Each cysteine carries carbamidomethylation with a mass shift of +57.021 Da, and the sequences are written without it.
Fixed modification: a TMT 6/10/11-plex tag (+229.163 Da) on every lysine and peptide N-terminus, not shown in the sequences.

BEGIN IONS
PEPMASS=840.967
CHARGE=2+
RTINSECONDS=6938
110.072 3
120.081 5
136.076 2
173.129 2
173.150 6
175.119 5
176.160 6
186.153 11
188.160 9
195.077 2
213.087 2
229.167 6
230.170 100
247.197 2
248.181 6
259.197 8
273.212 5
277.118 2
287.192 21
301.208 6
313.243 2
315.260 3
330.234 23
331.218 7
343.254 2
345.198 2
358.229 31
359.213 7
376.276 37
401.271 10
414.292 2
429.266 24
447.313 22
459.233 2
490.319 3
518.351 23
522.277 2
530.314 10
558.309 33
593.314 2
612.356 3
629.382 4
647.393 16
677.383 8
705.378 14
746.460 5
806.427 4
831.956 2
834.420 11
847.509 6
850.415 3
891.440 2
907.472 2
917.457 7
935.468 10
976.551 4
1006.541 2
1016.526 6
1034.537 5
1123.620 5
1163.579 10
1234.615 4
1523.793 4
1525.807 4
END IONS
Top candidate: GAAEFETVEAAK
Confidence in the match: 0.99
Close rivals: none in contention
Modified residues: only the fixed ones | Chemical formula: C69[13C]8H123N15[15N]2O24 | Intensity explained: 80% | Protein's organism: Emiliania huxleyi
Matched peaks: imm(F) (120.08), cleaved tag (230.17), a1 (259.20), int EF (277.12), b1 (287.19), a2 (330.23), b2 (358.23), y1 (376.28), a3 (401.27), b3 (429.27), y2 (447.31), y3 (518.35), a4 (530.31), b4 (558.31), y4-H2O (629.38), y4 (647.39), a5 (677.38), b5 (705.38), y5 (746.46), a6 (806.43), precursor-H2O²⁺ (831.96), b6 (834.42), y6 (847.51), a7 (907.47), b7-H2O (917.46), b7 (935.47), y7 (976.55), a8 (1006.54), b8-H2O (1016.53), b8 (1034.54), y8 (1123.62), b9 (1163.58), b10 (1234.62)

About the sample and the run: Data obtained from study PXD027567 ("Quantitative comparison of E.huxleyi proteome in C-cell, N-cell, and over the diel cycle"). The sample derives from Emiliania huxleyi. Digestion was done with trypsin. Note that the data were acquired on Q Exactive HF with HCD fragmentation.